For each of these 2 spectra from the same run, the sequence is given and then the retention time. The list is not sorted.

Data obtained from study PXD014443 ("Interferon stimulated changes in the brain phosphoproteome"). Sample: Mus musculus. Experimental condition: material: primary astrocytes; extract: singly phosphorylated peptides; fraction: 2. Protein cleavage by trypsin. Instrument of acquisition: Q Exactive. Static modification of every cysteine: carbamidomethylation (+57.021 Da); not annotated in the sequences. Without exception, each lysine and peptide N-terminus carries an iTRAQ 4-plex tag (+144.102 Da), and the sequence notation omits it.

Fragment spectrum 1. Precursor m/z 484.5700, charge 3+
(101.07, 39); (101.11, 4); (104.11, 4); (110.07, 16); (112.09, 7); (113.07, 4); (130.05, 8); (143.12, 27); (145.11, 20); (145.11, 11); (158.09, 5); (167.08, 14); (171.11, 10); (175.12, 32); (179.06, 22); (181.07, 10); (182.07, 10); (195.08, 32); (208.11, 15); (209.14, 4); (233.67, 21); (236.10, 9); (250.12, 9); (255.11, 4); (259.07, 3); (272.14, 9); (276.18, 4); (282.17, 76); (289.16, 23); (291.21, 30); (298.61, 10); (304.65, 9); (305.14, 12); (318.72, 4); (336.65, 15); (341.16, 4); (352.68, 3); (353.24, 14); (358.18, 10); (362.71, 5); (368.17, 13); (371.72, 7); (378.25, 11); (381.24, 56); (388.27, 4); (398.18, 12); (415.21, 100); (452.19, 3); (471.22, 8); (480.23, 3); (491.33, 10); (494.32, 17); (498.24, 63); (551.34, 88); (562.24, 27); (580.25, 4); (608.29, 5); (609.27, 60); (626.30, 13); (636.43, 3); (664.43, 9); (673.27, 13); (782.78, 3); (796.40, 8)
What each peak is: 415.21 y4-H3PO4 | 551.34 b4 | 282.17 b1 | 381.24 b2 | 101.07 imm Q | 175.12 y1 | 562.24 y5-H3PO4 | 143.12 int IG-CO | 289.16 y2 | 145.11 tag ion | 494.32 b3 | 110.07 imm H | 208.11 y4-H3PO4++ | 353.24 a2 | 358.18 y3-H3PO4 | 171.11 int IG | 272.14 y2-NH3 | 664.43 b5 | 112.09 imm R-NH3 | 158.09 y1-NH3 | 276.18 b4++ | 636.43 a5
Proposed sequence: HVIGLQM[+15.9949]GS[+79.9663]NR, 0.99
Recorded at 63.1 min

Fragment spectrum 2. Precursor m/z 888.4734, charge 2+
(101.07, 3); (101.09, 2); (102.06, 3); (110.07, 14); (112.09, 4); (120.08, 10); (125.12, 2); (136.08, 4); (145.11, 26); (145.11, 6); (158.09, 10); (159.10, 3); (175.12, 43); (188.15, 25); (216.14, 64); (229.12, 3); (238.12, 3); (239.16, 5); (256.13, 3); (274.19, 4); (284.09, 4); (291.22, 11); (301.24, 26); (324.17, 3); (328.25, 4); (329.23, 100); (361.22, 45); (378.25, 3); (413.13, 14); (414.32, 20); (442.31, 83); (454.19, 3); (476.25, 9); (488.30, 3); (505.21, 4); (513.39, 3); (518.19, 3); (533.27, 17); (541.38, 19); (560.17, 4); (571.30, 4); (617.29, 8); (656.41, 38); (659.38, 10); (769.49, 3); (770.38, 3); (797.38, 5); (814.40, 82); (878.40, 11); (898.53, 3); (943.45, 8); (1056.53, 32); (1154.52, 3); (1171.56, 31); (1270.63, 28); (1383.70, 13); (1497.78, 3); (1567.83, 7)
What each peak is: 329.23 b2 | 442.31 b3 | 814.40 y8-CH4SO | 216.14 b1 | 361.22 y3 | 175.12 y1 | 656.41 b5 | 1056.53 y10-CH4SO | 1171.56 y11-CH4SO | 1270.63 y12-CH4SO | 301.24 a2 | 145.11 tag ion | 188.15 a1 | 414.32 a3 | 541.38 b4 | 878.40 y8 | 158.09 y1-NH3 | 476.25 y4 | 943.45 y9-CH4SO | 112.09 imm R-NH3 | 274.19 y2 | 102.06 imm E | 769.49 b6 | 256.13 int PGT | 513.39 a4 | 898.53 b7 | 518.19 int PGTM[+15.9949]D | 229.12 int DL | 238.12 int PGT-H2O
Proposed sequence: AILVDLEPGTM[+15.9949]DSVR, 0.99
Recorded at 127.1 min